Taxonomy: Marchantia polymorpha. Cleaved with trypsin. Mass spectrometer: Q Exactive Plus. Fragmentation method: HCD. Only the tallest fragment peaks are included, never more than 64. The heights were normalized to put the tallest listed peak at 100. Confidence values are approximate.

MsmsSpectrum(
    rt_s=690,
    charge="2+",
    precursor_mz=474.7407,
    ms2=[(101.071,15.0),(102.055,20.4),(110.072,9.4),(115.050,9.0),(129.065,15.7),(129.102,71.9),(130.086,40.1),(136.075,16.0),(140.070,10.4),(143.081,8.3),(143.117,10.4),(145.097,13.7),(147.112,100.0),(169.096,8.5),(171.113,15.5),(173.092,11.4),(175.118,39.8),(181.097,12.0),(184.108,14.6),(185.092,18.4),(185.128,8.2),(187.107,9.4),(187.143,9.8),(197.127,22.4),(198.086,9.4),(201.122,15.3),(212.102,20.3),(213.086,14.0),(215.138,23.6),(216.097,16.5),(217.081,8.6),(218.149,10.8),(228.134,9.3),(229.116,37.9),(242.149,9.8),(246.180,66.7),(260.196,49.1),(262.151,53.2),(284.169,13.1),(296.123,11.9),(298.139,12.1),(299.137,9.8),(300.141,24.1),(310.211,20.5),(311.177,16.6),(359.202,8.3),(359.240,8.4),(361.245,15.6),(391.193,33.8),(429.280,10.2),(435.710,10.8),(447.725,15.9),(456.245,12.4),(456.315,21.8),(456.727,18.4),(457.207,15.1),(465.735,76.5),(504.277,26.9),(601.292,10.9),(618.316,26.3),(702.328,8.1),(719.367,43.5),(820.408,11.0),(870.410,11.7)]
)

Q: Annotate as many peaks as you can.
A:
- 175.118: y1+ +R
- 262.151: y2+ +S
- 391.193: y3+ +E
- 504.277: y4+ +L
- 618.316: y5+ +N
- 719.367: y6+ +T
- 820.408: y7+ +T
- 601.292: y5-NH3+
- 212.102: b2-H2O+
- 213.086: b2-NH3+
- 101.071: a1+
- 465.735: precursor-H2O++
- 102.055: E immonium

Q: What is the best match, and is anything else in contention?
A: QTTNLESR
Reliability: 99%

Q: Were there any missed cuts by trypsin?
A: Missed cleavages: none.

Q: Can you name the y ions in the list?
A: y1, y2, y3, y4, y5, y6 and y7.